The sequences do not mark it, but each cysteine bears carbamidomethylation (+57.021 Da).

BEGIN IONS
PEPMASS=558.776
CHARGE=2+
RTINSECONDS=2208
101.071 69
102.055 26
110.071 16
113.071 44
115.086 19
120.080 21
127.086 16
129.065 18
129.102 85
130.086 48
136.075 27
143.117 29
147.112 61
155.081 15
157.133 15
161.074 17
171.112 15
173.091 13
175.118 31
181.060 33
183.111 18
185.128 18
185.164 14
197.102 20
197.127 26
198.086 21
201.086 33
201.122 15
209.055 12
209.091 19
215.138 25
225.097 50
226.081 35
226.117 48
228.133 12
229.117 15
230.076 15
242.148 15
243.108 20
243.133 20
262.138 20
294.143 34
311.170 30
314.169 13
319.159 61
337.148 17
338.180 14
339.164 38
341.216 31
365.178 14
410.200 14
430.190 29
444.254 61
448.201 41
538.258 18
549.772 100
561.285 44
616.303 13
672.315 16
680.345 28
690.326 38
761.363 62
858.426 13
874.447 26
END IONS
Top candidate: QNLAEIEGDK
Est. probability: 90%
Chemical formula: C46H77N13O19; Bonds covered: 8 of 9; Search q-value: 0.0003; Taxon: Brugia malayi; Order not fixed by the main ion series: Q1-N2
Interpreted peaks:
* 147.11 = y1
* 262.14 = y2
* 319.16 = y3
* 448.20 = y4
* 561.29 = y5
* 690.33 = y6
* 761.36 = y7
* 874.45 = y8
* 243.11 = b2
* 129.10 = y1-H2O
* 130.09 = y1-NH3
* 430.19 = y4-H2O
* 672.32 = y6-H2O
* 225.10 = b2-H2O
* 226.08 = b2-NH3
* 338.18 = b3-H2O
* 339.16 = b3-NH3
* 410.20 = b4-NH3
* 538.26 = b5-H2O
* 101.07 = a1
* 549.77 = precursor-H2O++
* 157.13 = internal-LA-CO
* 173.09 = internal-AE-CO
* 185.13 = internal-LA
* 201.09 = internal-AE
* 215.14 = internal-EI-CO
* 228.13 = internal-NL
* 243.13 = internal-EI
* 314.17 = internal-LAE
* 102.06 = immonium E

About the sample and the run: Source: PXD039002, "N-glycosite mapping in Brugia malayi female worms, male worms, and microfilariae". Organism: Brugia malayi. The sample: material: microfilariae; time: microfilariae; treatment: PNGase F deglycosylation in 18O water; extract: total tryptic peptides (no enrichment). Digestion was done with trypsin. The fragmentation method was HCD, and the measurements were made on Q Exactive.